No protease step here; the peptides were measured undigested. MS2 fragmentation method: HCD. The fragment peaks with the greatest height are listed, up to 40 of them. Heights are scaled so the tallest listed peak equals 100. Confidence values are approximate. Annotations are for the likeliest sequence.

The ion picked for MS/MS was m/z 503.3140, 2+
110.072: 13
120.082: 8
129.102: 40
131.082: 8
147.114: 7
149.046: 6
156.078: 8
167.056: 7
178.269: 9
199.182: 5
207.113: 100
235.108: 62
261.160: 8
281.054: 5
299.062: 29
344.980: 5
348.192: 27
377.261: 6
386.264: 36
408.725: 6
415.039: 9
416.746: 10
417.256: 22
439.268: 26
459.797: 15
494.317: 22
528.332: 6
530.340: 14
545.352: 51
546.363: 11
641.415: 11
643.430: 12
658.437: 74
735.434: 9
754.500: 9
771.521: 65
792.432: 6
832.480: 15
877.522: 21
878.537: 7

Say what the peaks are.
147.114 is y1 +K, 417.256 is y3 +RN, 545.352 is y4 +K, 658.437 is y5 +I, 771.521 is y6 +L, 386.264 is y6^2, 459.797 is y7^2 +F, 235.108 is b2 +SF, 348.192 is b3 +L, 129.102 is y1-H2O, 641.415 is y5-NH3, 754.500 is y6-NH3, 207.113 is a2, 261.160 is int(FL), 120.082 is immonium F

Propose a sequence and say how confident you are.
SFLIKRNK (prob. 0.99)